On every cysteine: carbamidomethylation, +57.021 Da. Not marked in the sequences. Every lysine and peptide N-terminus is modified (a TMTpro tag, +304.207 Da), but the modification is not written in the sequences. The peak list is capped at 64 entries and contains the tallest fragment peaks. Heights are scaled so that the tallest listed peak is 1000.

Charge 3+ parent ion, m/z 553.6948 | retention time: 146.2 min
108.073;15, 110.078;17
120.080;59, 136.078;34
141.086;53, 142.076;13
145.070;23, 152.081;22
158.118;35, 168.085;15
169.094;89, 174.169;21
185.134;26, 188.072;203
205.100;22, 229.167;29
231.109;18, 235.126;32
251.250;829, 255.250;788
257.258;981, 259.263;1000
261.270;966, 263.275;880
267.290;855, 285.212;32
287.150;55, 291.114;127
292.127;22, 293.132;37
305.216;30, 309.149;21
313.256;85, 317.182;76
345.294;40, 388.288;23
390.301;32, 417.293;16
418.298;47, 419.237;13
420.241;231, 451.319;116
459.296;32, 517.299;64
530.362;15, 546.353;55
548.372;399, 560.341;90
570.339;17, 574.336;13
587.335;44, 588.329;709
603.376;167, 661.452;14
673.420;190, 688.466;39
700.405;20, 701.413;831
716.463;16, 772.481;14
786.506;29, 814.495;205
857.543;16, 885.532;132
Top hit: DPALLAIIPK (confidence 99%)
Calculated monoisotopic mass: 1658.0628 Da
Precursor mass error: -0.1 ppm
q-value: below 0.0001
Neutral mass: 1658.063 Da
Interpreted peaks:
ion	m/z
whole tag	305.216
b1	420.241
y1	451.319
b2	517.299
y2-H2O	530.362
y2	548.372
a3	560.341
b3	588.329
y3	661.452
a4	673.420
b4	701.413
a5	786.506
b5	814.495
a6	857.543
b6	885.532

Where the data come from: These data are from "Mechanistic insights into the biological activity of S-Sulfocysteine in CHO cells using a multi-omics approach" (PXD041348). Sample origin: Cricetulus griseus. Experimental condition: run type: fraction series; strain: CHO-K1 GS; material: cells; extract: tryptic peptides, high pH reversed-phase fraction; fraction: fraction 4. The digest was prepared with trypsin. What were the spectra measured on? timsTOF Pro.